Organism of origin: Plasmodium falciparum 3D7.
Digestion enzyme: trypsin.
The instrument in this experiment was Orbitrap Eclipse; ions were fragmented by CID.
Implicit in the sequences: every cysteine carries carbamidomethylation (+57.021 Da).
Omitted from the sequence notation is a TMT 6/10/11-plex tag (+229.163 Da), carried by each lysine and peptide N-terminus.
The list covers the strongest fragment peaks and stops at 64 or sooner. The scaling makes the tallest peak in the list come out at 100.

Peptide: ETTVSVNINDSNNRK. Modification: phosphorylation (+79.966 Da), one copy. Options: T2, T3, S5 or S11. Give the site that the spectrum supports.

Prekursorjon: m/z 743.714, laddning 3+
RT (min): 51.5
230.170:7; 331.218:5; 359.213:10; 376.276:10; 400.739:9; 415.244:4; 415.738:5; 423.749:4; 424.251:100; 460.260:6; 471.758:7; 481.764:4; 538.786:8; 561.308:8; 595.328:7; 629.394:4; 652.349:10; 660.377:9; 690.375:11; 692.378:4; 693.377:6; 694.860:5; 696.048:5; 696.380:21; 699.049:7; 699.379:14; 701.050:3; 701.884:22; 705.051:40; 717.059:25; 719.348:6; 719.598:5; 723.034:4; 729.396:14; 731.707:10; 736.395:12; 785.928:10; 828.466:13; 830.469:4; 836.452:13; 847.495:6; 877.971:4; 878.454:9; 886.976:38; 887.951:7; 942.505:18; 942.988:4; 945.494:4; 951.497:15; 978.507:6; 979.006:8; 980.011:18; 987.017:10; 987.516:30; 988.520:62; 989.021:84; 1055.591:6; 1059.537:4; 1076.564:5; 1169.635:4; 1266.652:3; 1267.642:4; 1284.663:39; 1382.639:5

b3 at 561.308 and b4 at 660.377 can be matched with the modification on S5, but not with it on T3. The assignment to S5 agrees with b2 at 460.260, b3 at 561.308 and b4 at 660.377, while the assignment to T2 does not. Ion(s) y5^2 at 424.251, y9^2 at 652.349 and y10^2 at 701.884: match for S5, no match for S11. S5 is the modified position, so the peptide reads ETTVS(ph)VNINDSNNRK.

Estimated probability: 99%
Peak identities: 230.170 cleaved tag; 331.218 a1; 359.213 b1; 376.276 y1; 415.244 y5-H2O^2; 415.738 y5-NH3^2; 424.251 y5^2; 460.260 b2; 481.764 y6^2; 538.786 y7^2; 561.308 b3; 595.328 y8^2; 629.394 y3-NH3; 652.349 y9^2; 660.377 b4; 693.377 y10-NH3^2; 701.884 y10^2; 729.396 b5-H3PO4; 736.395 y11-H3PO4^2; 785.928 y12-H3PO4^2; 828.466 b6-H3PO4; 830.469 y5-NH3; 836.452 y13-H3PO4^2; 847.495 y5; 886.976 y14-H3PO4^2; 942.505 b7-H3PO4; 945.494 y6-NH3; 1055.591 b8-H3PO4; 1059.537 y7-NH3; 1076.564 y7; 1169.635 b9-H3PO4; 1284.663 b10-H3PO4; 1382.639 b10